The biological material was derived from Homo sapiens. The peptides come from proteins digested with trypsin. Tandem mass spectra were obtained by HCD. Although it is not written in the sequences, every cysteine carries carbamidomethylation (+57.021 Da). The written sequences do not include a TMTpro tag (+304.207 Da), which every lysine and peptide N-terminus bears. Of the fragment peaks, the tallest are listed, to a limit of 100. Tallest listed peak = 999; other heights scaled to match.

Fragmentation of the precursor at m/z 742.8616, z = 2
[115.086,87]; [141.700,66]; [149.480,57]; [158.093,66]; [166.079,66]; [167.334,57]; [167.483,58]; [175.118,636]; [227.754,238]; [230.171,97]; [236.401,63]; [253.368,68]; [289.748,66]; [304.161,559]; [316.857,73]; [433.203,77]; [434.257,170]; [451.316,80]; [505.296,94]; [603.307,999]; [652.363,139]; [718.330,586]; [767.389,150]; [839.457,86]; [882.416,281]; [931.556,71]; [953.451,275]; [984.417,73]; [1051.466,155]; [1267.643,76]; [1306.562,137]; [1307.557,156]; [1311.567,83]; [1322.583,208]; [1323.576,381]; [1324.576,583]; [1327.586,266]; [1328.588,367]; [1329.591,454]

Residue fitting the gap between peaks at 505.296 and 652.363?
With a residue mass of 147.068, phenylalanine (F) matches the gap of 147.067.

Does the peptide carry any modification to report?
No, nothing to report.

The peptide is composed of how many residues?
Number of residues: 10.

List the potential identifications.
EAFDDAVEER (prob. 99%)

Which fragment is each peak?
158.093 [y_1-17]; 175.118 [y_1]; 304.161 [y_2]; 433.203 [y_3]; 434.257 [b_1]; 505.296 [b_2]; 603.307 [y_5]; 652.363 [b_3]; 718.330 [y_6]; 767.389 [b_4]; 882.416 [b_5]; 953.451 [b_6]; 1051.466 [y_9]

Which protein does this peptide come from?
Isoform 2 of Histone-binding protein RBBP4 (RBBP4, Q09028-2), residues 5 to 14.

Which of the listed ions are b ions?
b1, b2, b3, b4, b5 and b6.

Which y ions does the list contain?
y1, y2, y3, y5, y6 and y9.